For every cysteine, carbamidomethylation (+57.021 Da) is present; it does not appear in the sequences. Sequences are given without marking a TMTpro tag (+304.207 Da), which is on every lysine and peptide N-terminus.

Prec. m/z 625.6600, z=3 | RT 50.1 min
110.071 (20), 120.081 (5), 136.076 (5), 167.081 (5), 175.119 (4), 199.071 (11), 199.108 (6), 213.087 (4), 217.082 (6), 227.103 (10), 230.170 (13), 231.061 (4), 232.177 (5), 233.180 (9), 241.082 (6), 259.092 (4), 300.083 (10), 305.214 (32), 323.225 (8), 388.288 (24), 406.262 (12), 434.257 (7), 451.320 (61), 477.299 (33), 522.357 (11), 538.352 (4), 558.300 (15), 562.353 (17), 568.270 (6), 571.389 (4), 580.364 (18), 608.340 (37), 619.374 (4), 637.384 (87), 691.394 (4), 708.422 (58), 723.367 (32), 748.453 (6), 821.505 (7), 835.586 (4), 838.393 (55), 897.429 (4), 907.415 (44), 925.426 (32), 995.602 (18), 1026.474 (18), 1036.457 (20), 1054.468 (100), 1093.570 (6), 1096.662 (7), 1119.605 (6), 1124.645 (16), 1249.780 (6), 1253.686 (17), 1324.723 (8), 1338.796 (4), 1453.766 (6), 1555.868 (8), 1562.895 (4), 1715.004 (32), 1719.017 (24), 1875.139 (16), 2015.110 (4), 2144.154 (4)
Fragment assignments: 451.320 (y1 +K), 580.364 (y2 +E), 637.384 (y3 +G), 708.422 (y4 +A), 821.505 (y5 +I), 406.262 (b1 +T), 477.299 (b2 +A), 608.340 (b3 +M), 723.367 (b4 +D), 838.393 (b5 +N(+0.98)), 925.426 (b6 +S), 1054.468 (b7 +E), 562.353 (y2-18), 619.374 (y3-18), 691.394 (y4-17), 907.415 (b6-18), 1036.457 (b7-18), 897.429 (a6), 1026.474 (a7), 199.071 (internal SE-18), 217.082 (internal SE), 231.061 (internal DN(+0.98)), 305.214 (cleaved tag)
Candidate sequences:
* TAMDN(+0.98)SEIAGEK (confident)
PTMs: deamidation on N5
Formula: C66[13C]14H133N15[15N]4O29S
Calculated monoisotopic mass: 1873.9588 Da
Precursor error: -0.4 ppm
Matched intensity: 65%
Taxon: Rattus norvegicus
Neutral mass: 1873.958 Da
Residues the ladder does not order: none

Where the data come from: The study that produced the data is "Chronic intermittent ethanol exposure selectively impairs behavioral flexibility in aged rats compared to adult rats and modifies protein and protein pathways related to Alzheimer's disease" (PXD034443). This sample is of Rattus norvegicus origin. Sample details: material: hippocampus; time: aged (70 weeks old at start); tmt mix: ethanol gavage and water gavage rats; fraction: 12. Protease: trypsin. What were the spectra measured on? Q Exactive HF.